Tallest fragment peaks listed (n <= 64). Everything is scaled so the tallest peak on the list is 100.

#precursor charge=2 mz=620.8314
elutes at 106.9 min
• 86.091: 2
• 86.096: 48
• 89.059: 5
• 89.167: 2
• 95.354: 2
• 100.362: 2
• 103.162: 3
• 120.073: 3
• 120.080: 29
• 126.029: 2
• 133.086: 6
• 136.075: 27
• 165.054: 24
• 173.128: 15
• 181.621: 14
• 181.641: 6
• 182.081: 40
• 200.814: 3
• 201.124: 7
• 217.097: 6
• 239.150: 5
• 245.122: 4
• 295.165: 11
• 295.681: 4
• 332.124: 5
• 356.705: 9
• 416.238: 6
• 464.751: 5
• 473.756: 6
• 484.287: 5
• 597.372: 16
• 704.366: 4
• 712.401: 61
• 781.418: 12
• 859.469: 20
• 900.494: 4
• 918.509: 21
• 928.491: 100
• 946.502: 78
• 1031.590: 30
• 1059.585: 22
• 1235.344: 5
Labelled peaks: 182.081 y1+; 295.165 y2+; 484.287 b4+; 597.372 b5+; 712.401 b6+; 356.705 b6++; 859.469 b7+; 946.502 b8+; 473.756 b8++; 1059.585 b9+; 239.150 b2-NH3+; 928.491 b8-H2O+; 464.751 b8-H2O++; 918.509 a8+; 1031.590 a9+; 173.128 int. SI-CO; 201.124 int. SI; 86.096 L/I immonium; 120.080 F immonium; 136.075 Y immonium
Best hit: VRDLLDFSIY (confident, 99%)
Formula: C58H89N13O17 | Share of listed intensity explained: 82% | Protein match: Phosphoribulokinase, chloroplastic (At1g32060, P25697) | Residues whose order the peaks leave open: V1-L4

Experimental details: The analysed material came from Arabidopsis thaliana. Conditions of this sample: genotype: DCS1 overexpression (YFP tag); treatment: immunoprecipitation bait DCS1 (YFP tag). The proteins underwent trypsin digestion. Peptides were fragmented with HCD and the spectra were recorded on Orbitrap Fusion.